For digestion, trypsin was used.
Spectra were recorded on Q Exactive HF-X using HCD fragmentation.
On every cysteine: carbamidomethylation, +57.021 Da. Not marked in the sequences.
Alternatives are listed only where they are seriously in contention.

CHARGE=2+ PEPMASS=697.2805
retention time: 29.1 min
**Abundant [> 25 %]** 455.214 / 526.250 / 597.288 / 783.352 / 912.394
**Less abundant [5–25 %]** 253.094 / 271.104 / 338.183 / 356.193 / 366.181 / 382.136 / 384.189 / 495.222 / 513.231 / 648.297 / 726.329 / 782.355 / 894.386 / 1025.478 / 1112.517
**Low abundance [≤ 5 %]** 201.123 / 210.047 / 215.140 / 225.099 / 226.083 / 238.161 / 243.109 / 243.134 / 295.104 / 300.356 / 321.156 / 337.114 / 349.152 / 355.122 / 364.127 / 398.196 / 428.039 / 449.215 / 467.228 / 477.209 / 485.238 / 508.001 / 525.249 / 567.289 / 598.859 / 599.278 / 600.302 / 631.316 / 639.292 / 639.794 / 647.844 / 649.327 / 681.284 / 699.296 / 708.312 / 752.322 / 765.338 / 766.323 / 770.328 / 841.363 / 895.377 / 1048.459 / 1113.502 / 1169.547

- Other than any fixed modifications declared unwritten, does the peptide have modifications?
  Yes, record phosphorylation on S2 and a heavy SILAC label on R14.

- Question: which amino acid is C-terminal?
  The residue is arginine (R).

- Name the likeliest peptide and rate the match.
  GS[Phospho]GSLEGEAAGCGR[Label:13C(6)]
Estimated confidence: 95%
Not ruled out: nothing close

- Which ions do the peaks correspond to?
  201.123 (internal SL); 215.140 (internal LE-CO); 238.161 (y2); 243.134 (internal LE); 271.104 (b4-H3PO4); 384.189 (b5-H3PO4); 398.196 (y3); 455.214 (y4); 513.231 (b6-H3PO4); 526.250 (y5); 597.288 (y6); 648.297 (precursor-H3PO4++); 699.296 (b8-H3PO4); 726.329 (y7); 765.338 (y8-H2O); 766.323 (y8-NH3); 770.328 (b9-H3PO4); 783.352 (y8); 841.363 (b10-H3PO4); 894.386 (y9-H2O); 895.377 (y9-NH3); 912.394 (y9); 1025.478 (y10); 1112.517 (y11)

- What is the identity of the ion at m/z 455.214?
  You are looking at y4 at m/z 455.214, which corresponds to the last 4 residues (GCGR), charge 1+.